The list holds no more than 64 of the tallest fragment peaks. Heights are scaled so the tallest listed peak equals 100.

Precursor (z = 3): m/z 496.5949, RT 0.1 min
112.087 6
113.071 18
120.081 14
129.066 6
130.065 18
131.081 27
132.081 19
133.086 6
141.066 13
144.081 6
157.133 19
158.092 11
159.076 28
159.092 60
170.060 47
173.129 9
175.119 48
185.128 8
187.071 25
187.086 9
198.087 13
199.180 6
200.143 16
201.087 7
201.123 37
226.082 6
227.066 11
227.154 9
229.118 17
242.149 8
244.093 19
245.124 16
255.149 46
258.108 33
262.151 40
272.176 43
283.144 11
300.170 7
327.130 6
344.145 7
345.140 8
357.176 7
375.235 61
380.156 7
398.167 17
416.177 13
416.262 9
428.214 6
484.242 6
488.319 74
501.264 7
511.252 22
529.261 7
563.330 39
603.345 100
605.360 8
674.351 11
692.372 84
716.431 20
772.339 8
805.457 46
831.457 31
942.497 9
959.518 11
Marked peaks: 175.119 -> y1, 262.151 -> y2, 375.235 -> y3, 488.319 -> y4, 603.345 -> y5, 716.431 -> y6, 831.457 -> y7, 959.518 -> y8, 159.076 -> b2, 345.140 -> b4, 416.177 -> b5, 529.261 -> b6, 772.339 -> b8, 158.092 -> y1-NH3, 245.124 -> y2-NH3, 942.497 -> y8-NH3, 141.066 -> b2-H2O, 198.087 -> b3-H2O, 327.130 -> b4-H2O, 398.167 -> b5-H2O, 511.252 -> b6-H2O, 131.081 -> a2, 501.264 -> a6, 157.133 -> internal AI-CO, 173.129 -> internal LS-CO, 185.128 -> internal AI, 187.071 -> internal GE, 201.087 -> internal EA, 201.123 -> internal LS, 229.118 -> internal DL, 242.149 -> internal IQ, 244.093 -> internal QD, 258.108 -> internal GEA, 344.145 -> internal DLD, 357.176 -> internal IQD, 428.214 -> internal AIQD, 112.087 -> immonium R-NH3
Suggested sequence: GTGEAIQDLDLLSR
Confidence: almost certain
Close rivals: -
Modifications: none
Molecular formula: C62H106N18O24
Theoretical neutral mass: 1486.7627 Da
Cleavages seen: 11 of 13
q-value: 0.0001
From protein: Cell shape-determining protein MreB (mreB, A0A2A6WC03)
Residues whose order the peaks leave open: G1-T2, G3-E4

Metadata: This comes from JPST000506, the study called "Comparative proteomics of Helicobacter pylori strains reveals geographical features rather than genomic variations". Sample conditions: organism: Helicobacter pylori. Proteolysis: trypsin.